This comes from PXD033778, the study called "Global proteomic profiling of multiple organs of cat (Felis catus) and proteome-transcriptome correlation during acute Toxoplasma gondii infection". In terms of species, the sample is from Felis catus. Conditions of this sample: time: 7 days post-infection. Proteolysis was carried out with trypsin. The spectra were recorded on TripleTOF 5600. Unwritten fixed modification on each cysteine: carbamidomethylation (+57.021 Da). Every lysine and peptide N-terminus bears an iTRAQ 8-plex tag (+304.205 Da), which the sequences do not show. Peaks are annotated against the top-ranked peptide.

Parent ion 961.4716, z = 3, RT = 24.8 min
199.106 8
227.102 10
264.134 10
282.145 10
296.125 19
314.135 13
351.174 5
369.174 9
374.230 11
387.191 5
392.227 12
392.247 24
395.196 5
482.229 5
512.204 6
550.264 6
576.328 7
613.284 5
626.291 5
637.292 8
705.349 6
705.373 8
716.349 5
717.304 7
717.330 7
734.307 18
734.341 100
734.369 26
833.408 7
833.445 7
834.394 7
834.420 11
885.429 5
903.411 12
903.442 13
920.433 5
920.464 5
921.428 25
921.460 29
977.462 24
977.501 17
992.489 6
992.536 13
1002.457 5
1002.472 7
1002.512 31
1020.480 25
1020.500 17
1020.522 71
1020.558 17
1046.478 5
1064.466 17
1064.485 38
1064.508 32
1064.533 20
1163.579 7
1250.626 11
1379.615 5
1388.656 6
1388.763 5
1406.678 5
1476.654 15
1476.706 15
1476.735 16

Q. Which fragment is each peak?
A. y6 550.26 | y7 +S 637.29 | y8 +P 734.34 | y9 +V 833.41 | y10 +S 920.43 | y11 +G 977.46 | y12 +S 1064.51 | y13 +V 1163.58 | y15 +ES 1379.62 | y16 +P 1476.71 | b1 +S 392.25 | b3 +PS 576.33 | b4 +E 705.37 | b5 +E 834.42 | b6 +S 921.46 | b7 +V 1020.52 | b11 1406.68 | y8-NH3 717.30 | y10-NH3 903.41 | y12-H2O 1046.48 | b6-H2O 903.44 | b7-H2O 1002.51 | PE internal 227.10 | PSE-H2O internal 296.13 | PSE internal 314.14 | PTTS internal 387.19 | PTTSPE internal 613.28

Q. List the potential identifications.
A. SPSEESVPTTSPESVSGSVPSSGSSGR
How sure: very high

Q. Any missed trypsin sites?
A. Zero.